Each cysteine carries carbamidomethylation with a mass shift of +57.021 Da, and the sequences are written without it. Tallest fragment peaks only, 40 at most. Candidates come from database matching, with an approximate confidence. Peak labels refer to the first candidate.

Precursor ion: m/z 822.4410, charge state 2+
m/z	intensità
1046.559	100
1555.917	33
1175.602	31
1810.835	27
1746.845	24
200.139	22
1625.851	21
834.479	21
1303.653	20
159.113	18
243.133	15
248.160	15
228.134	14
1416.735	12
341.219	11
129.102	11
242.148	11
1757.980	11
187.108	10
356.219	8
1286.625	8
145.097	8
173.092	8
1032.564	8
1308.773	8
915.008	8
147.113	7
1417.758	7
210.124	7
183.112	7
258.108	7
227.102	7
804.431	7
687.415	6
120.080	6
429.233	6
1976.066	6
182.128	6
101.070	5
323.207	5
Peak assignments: 687.42 = y6, 834.48 = y7, 1046.56 = y9, 1175.60 = y10, 1303.65 = y11, 1416.74 = y12, 228.13 = b2, 341.22 = b3, 1286.63 = y11-NH3, 210.12 = b2-H2O, 323.21 = b3-H2O, 101.07 = a1, 200.14 = a2, 227.10 = internal EP, 242.15 = internal LQ, 258.11 = internal QE, 120.08 = immonium F
Proposed sequence: QVLQEPDFAQSLLR [fairly high]
PTMs: none
Molecular formula: C73H118N20O23
Calculated mass: 1642.8679 Da
Mass error: -0.3 ppm
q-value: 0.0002
Neutral mass: 1642.867 Da
Order not shown by the fragments: Q1-V2, P6-D7, A9-R14

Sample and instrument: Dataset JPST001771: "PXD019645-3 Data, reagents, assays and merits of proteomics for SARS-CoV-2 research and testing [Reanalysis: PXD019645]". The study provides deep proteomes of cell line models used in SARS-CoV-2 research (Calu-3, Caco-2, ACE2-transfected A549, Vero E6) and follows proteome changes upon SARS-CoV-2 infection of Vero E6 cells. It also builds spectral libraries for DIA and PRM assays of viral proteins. Conditions of this sample: material: cells. Proteolysis: trypsin. The experiment used Orbitrap Fusion Lumos as its mass spectrometer.